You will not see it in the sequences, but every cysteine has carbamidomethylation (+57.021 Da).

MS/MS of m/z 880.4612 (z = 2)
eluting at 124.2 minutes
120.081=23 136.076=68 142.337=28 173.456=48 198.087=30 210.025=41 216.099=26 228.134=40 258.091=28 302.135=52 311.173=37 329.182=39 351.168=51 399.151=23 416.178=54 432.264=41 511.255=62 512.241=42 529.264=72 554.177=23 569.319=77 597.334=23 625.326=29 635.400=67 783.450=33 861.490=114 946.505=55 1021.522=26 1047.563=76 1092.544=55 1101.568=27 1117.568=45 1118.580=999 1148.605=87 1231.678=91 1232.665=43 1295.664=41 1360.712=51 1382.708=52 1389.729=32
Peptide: LNTAEIPCPEPIMLR[Label:13C(6)]
Reliability: 0.99
Not ruled out: none in contention
Modified residues: a heavy SILAC label on R15
Matched intensity: 66%
Bonds covered: 8 of 14
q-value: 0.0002
Protein match: Serine/threonine-protein kinase RIO1 (RIOK1, Q9BRS2)
Neutral mass: 1758.908 Da
Order not fixed by the main ion series: L1-N2, P9-E10, P11-R15
Fragment matches: 198.087 [NT-18 internal], 216.099 [NT internal], 228.134 [b2], 258.091 [PC internal], 302.135 [TAE internal], 311.173 [b3-18], 329.182 [b3], 416.178 [NTAE internal], 511.255 [b5-18], 512.241 [b5-17], 529.264 [b5], 625.326 [b6-17], 635.400 [y5], 861.490 [y7], 1021.522 [y8], 1101.568 [y9-17], 1118.580 [y9], 1231.678 [y10], 1360.712 [y11]

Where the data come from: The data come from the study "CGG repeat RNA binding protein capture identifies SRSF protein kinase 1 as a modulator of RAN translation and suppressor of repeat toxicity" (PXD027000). The material is from Homo sapiens. Sample conditions: strain: HEK293T; material: cells; extract: FLAG pull-down of PP7-tagged RNA. Cleavage enzyme: trypsin. The fragmentation method was HCD, and the measurements were made on Orbitrap Fusion.